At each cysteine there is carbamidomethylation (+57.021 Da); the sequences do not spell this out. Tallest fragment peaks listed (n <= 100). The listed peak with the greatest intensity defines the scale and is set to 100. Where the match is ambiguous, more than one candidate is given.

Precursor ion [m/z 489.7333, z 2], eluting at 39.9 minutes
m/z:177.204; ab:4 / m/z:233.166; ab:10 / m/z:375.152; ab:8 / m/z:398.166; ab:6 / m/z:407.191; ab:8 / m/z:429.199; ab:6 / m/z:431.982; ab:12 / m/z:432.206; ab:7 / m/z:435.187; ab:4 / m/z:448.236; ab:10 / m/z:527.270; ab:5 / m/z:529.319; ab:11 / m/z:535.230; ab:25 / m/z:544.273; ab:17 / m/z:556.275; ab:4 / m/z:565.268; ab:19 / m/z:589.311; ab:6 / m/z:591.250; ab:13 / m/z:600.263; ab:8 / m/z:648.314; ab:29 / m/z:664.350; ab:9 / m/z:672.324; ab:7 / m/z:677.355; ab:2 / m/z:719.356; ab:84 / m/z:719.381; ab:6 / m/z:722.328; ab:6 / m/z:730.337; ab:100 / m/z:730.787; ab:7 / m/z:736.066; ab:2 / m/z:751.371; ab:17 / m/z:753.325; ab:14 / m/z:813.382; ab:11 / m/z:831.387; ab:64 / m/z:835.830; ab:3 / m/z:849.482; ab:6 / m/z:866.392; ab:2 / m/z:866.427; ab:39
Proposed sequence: FTADFYSK
Estimated confidence: 0.90
Not ruled out: none close
Modified residues: none | Elemental formula: C47H63N9O14 | Precursor mass error: +2.7 ppm | Protein match: CarboxypepD_reg-like domain-containing protein (SAMN05444388_103111, A0A1M5KKC6) | Protein's organism: Flavobacterium johnsoniae | Precursor neutral mass: 977.452 Da
Matched peaks: y6 = 730.337 | y7 = 831.387 | y4 = 544.273 | y7-H2O = 813.382 | y7-H2O 2+ = 407.191 | b4 = 435.187

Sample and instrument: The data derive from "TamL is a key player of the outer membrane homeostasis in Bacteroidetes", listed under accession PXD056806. The sample was sourced from Flavobacterium johnsoniae. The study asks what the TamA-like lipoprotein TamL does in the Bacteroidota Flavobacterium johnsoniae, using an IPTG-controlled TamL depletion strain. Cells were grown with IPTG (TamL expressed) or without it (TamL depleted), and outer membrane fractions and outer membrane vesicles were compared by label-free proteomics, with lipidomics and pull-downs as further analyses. Sample conditions: medium: CYE medium. For digestion, trypsin was used. The peptides were measured on timsTOF Pro.